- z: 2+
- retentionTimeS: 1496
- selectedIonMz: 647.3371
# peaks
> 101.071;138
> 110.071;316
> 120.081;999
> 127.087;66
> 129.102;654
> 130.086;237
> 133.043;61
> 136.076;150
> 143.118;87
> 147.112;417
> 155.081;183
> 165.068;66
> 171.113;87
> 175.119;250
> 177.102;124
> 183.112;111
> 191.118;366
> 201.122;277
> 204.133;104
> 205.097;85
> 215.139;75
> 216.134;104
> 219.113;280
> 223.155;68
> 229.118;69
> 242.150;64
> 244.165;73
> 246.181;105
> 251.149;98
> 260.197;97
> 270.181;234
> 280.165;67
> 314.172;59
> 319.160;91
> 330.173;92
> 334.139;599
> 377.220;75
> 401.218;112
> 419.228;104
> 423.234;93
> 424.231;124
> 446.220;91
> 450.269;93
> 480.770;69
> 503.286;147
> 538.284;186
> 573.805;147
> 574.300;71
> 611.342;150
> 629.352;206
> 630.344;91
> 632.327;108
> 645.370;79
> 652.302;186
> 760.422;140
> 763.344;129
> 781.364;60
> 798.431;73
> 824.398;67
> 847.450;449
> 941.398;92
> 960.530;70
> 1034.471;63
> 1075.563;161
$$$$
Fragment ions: 147.11 is y1, 260.20 is y2, 503.29 is y4, 632.33 is y5, 760.42 is y6, 847.45 is y7, 424.23 is y7 2+, 960.53 is y8, 480.77 is y8 2+, 1075.56 is y9, 538.28 is y9 2+, 573.81 is y10 2+, 219.11 is b2, 334.14 is b3, 1034.47 is b9, 129.10 is y1-H2O, 130.09 is y1-NH3, 191.12 is a2, 183.11 is int. IS-H2O, 201.12 is int. IS, 216.13 is int. SK, 229.12 is int. DI, 242.15 is int. QI, 101.07 is immonium Q, 120.08 is immonium F
Proposed sequence: FADISKEDQIK (prob. 99%)
Elemental formula: C57H92N14O20 | Calculated mass: 1292.6612 Da | Precursor mass error: -1.2 ppm | Bonds covered: 9 of 10 | Neutral mass: 1292.660 Da | Residues whose order the peaks leave open: D8-Q9

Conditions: Sample organism: Homo sapiens. Experimental condition: run type: fraction series; strain: MHCC97H; material: cells; health: hepatocellular carcinoma; method: Q Exactive, data-dependent LC-MS/MS. The experiment used HCD for fragmentation.